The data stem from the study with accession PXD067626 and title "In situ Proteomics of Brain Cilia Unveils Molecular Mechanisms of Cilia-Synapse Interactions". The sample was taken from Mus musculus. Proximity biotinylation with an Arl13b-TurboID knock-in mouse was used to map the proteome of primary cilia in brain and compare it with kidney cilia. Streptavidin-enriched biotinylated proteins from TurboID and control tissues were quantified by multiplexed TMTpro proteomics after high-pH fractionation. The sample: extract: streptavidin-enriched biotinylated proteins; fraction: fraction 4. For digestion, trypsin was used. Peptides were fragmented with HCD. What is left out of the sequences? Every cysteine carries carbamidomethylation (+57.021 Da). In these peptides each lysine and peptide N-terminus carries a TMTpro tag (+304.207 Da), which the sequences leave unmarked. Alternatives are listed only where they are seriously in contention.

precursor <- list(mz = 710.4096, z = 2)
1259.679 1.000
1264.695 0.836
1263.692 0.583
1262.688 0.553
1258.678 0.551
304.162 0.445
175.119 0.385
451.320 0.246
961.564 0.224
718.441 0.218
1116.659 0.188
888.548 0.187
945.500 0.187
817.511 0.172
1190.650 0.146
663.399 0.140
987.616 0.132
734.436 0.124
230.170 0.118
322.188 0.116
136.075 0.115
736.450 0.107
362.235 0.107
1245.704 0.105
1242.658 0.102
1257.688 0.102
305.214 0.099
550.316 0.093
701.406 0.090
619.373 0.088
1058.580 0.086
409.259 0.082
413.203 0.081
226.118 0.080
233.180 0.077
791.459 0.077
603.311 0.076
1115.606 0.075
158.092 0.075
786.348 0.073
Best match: GLGSVVAVEER
Conf.: 99%
Modified residues: only the fixed ones; Formula: C55[13C]7H107N15[15N]2O20; Theoretical neutral mass: 1418.8054 Da; Cleavages seen: 9 of 10; From protein: Epididymis-specific alpha-mannosidase (Man2b2, O54782); Location: 953-963; Order not shown by the fragments: G3-S4
Interpreted peaks:
y1: 175.119
y2: 304.162
y5: 603.311
y9: 945.500
y10: 1058.580
b1: 362.235
b4: 619.373
b5: 718.441
b6: 817.511
b7: 888.548
b8: 987.616
b9: 1116.659
b10: 1245.704
y1-NH3: 158.092
parent-H2O++: 701.406
cleaved tag: 305.214